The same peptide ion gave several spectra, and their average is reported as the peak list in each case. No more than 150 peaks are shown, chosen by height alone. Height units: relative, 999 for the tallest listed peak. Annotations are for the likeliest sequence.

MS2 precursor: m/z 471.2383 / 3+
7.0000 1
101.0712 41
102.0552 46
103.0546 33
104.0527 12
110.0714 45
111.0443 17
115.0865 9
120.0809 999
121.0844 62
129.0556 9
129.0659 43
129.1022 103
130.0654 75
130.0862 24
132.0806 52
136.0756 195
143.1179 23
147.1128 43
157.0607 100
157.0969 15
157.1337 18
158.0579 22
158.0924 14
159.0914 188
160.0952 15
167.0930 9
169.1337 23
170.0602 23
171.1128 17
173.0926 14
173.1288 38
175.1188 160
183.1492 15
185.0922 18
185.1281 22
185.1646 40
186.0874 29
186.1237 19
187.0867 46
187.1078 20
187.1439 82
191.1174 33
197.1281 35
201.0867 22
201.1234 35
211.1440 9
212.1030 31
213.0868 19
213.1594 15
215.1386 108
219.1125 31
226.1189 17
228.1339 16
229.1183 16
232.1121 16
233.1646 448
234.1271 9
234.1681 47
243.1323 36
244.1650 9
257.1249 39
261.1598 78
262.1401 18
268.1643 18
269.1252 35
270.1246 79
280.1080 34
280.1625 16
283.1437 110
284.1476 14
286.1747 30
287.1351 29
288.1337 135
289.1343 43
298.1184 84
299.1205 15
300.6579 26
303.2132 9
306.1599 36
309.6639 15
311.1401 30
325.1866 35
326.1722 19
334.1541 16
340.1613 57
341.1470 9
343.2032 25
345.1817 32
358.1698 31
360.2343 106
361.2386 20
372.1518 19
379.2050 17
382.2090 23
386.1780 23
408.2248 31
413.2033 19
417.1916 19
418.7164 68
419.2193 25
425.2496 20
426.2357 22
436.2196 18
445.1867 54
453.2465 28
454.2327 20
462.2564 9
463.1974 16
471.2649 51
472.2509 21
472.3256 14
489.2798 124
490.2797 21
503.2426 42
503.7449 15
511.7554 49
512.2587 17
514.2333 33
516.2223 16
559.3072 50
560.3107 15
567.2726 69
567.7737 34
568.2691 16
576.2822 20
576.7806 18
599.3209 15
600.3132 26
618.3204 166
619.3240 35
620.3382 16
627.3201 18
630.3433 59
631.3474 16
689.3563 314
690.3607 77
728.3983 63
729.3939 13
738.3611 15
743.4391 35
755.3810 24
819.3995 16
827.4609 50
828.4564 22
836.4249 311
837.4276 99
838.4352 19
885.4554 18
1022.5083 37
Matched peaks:
175.12 → y(1) +R
303.21 → y(2) +K
360.23 → y(3) +G
489.28 → y(4) +E
618.32 → y(5) +E
309.66 → y(5)++
689.36 → y(6) +A
345.18 → y(6)++
836.42 → y(7) +F
418.72 → y(7)++
1022.51 → y(8) +W
511.76 → y(8)++
261.16 → b(2) +FI
576.28 → b(4) +EW
158.09 → y(1)-NH3
471.26 → y(4)-H2O
600.31 → y(5)-H2O
300.66 → y(5)-H2O++
819.40 → y(7)-NH3
503.24 → y(8)-NH3++
567.27 → y(9)-H2O++
233.16 → a(2)
173.09 → internal-AE-CO
186.12 → internal-GK
191.12 → internal-FA-CO
201.09 → internal-AE
215.14 → internal-IE-CO
219.11 → internal-FA
243.13 → internal-IE
306.16 → internal-WF-CO
334.15 → internal-WF
445.19 → internal-EWF-H2O
463.20 → internal-EWF
102.06 → E immonium
120.08 → F immonium
159.09 → W immonium
121.08 → F immonium M+1
160.10 → W immonium M+1
234.17 → a(2) M+1
361.24 → y(3) M+1
419.22 → y(7)++ M+1
490.28 → y(4) M+1
503.74 → y(8)-NH3++ M+1
512.26 → y(8)++ M+1
567.77 → y(9)-H2O++ M+1
568.27 → y(9)-H2O++ M+2
619.32 → y(5) M+1
620.34 → y(5) M+2
690.36 → y(6) M+1
837.43 → y(7) M+1
838.44 → y(7) M+2
Best hit: FIEWFAEEGKR (99%)
Explained intensity: 58% | Protein: Succinate-semialdehyde dehydrogenase [NADP(+)] GabD (gabD, P25526) | Protein's organism: Escherichia coli

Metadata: Source organism: Escherichia coli. Fragment ions were generated by HCD.